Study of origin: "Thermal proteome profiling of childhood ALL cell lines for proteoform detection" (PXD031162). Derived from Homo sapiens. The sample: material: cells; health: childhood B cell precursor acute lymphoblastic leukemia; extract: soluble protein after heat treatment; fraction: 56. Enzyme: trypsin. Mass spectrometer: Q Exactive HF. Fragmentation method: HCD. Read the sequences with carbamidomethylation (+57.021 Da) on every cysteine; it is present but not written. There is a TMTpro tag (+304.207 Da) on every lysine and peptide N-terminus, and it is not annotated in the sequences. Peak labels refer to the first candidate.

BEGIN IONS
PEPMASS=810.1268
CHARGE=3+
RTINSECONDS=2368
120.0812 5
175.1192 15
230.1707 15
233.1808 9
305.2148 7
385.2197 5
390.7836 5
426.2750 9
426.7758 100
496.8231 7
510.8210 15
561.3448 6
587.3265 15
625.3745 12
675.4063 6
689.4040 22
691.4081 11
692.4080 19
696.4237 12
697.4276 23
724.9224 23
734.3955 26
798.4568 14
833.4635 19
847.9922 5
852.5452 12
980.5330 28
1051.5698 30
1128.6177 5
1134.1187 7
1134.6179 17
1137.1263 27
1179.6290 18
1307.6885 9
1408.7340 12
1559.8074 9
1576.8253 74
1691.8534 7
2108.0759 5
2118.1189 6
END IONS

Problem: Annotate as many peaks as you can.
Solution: [(175.1192, "y1"), (587.3265, "y5"), (734.3955, "y6"), (833.4635, "y7"), (980.5330, "y8"), (1051.5698, "y9"), (1179.6290, "y10"), (1307.6885, "y11"), (1408.7340, "y12"), (1576.8253, "y14"), (1691.8534, "y15"), (852.5452, "b2"), (426.7758, "b2²⁺"), (510.8210, "b4²⁺"), (561.3448, "b5²⁺"), (625.3745, "b6²⁺"), (689.4040, "b7²⁺"), (724.9224, "b8²⁺"), (798.4568, "b9²⁺"), (847.9922, "b10²⁺"), (385.2197, "y3-NH3"), (1559.8074, "y14-NH3"), (120.0812, "F immonium"), (305.2148, "whole tag")]

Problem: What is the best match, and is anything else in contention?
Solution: {"KDPATQQAFVFGQNLR": "99%"}